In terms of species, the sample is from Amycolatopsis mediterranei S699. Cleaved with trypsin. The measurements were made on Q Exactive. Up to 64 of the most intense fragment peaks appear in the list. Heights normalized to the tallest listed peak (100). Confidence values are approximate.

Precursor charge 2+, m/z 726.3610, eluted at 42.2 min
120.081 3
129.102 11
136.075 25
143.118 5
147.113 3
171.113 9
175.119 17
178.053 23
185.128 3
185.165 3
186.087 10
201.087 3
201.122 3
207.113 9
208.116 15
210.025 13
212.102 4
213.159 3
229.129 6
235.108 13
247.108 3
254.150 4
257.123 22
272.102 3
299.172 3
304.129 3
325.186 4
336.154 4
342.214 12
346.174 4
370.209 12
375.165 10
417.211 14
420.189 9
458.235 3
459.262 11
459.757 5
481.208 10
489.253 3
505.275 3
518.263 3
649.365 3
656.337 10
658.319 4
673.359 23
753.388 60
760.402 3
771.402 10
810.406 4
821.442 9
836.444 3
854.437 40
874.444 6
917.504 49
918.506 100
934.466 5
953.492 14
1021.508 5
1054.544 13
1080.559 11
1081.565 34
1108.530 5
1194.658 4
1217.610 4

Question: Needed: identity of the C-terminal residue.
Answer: R (arginine).

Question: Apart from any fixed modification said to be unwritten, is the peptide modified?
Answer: Nope.

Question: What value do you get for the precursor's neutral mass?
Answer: By the relation M = (m/z − 1.00728) × 2, M is 1450.707 Da.

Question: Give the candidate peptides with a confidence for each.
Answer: YAYTVTPPTPADR
P(correct): 0.99

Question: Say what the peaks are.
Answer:
immonium Y	136.075
y1	175.119
a2	207.113
b2	235.108
internal-AYT	336.154
y4	458.235
b4-H2O	481.208
y6	656.337
y7	753.388
y8	854.437
y10	1054.544
y11	1217.610
Probably mixed in: GGAALYPTATATTVR, 2+, precursor 725.39. Ions: b3 186.087, b4 257.123, b5 370.209, y9 917.504